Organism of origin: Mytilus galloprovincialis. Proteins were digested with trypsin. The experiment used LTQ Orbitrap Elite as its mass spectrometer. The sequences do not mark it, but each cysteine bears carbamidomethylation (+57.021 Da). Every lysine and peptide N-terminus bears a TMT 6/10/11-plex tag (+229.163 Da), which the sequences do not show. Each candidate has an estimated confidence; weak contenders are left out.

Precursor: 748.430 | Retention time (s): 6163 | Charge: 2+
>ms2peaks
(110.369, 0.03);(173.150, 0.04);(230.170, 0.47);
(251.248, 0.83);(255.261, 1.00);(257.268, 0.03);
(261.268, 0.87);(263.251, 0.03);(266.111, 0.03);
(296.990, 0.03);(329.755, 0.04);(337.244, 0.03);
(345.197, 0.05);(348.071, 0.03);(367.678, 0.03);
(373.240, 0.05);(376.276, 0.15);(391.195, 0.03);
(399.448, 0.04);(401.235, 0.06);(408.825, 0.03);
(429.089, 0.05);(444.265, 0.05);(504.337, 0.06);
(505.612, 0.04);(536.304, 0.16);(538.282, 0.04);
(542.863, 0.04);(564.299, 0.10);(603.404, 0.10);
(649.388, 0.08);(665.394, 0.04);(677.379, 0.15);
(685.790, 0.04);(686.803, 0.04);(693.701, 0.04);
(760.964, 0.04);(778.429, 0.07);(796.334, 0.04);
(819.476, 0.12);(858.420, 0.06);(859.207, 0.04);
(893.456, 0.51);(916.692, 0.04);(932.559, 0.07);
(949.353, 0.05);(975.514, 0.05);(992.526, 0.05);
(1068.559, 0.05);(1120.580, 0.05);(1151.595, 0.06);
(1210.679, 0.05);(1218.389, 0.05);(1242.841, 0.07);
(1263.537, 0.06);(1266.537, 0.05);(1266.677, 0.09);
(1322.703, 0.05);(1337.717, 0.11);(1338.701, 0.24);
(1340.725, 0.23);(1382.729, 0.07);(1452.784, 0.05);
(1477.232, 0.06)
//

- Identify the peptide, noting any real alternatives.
  GNYLTDVQK, firm

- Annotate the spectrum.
  893.456 b6
230.170 cleaved tag
536.304 a3
376.276 y1
677.379 b4
819.476 y5
603.404 y3
564.299 b3
649.388 a4
778.429 b5
932.559 y6
504.337 y2
401.235 b2
1120.580 b8
373.240 a2
992.526 b7
391.195 internal NYL

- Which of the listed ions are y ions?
  y1, y2, y3, y5 and y6.

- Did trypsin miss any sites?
  No site was missed.

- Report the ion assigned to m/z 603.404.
  The m/z 603.404 peak is y3, meaning the last 3 residues (VQK), charge 1+.